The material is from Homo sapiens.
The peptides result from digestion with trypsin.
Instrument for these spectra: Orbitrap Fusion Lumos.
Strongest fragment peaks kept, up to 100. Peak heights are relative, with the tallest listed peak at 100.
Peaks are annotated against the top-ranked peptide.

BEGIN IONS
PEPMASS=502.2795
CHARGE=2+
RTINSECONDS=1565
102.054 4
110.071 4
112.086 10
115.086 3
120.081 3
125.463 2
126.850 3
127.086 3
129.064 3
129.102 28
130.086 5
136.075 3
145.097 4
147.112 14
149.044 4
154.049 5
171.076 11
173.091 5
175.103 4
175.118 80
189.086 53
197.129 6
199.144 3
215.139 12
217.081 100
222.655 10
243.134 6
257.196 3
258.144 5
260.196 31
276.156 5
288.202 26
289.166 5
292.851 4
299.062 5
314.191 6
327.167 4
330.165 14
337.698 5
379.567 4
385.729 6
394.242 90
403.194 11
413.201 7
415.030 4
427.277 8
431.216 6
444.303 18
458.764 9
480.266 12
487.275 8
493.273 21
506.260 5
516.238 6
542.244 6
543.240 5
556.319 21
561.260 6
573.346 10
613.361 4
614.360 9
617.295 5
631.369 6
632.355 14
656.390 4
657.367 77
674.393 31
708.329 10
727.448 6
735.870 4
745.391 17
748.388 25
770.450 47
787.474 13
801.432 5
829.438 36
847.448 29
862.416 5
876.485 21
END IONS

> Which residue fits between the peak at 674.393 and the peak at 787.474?
The two peaks differ by 113.081; this matches leucine or isoleucine (L/I), residue mass 113.084.

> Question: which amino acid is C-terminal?
Arginine, symbol R.

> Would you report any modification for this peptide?
No, none to report.

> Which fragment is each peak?
ion	m/z
y1 +R	175.118
y3 +LR	444.303
y4 +E	573.346
y5 +T	674.393
y5++	337.698
y6 +I	787.474
y6++	394.242
y7++ +E	458.764
b2 +SE	217.081
b3 +I	330.165
b4 +T	431.216
b7 +ELR	829.438
y2-NH3	314.191
y3-NH3	427.277
y4-NH3	556.319
y5-NH3	657.367
y6-NH3	770.450
y6-NH3++	385.729
b4-H2O	413.201
b5-H2O	542.244
a2	189.086
prec-H2O++	493.273
internal IT-H2O	197.129
internal IT	215.139
internal EI	243.134
E immonium	102.054
R-NH3 immonium	112.086

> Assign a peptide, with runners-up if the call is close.
SEITELRR
ID confidence: firm, 99%
Also possible: -

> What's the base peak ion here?
That peak, m/z 217.081, is b2: the first 2 residues (SE), charge 1+.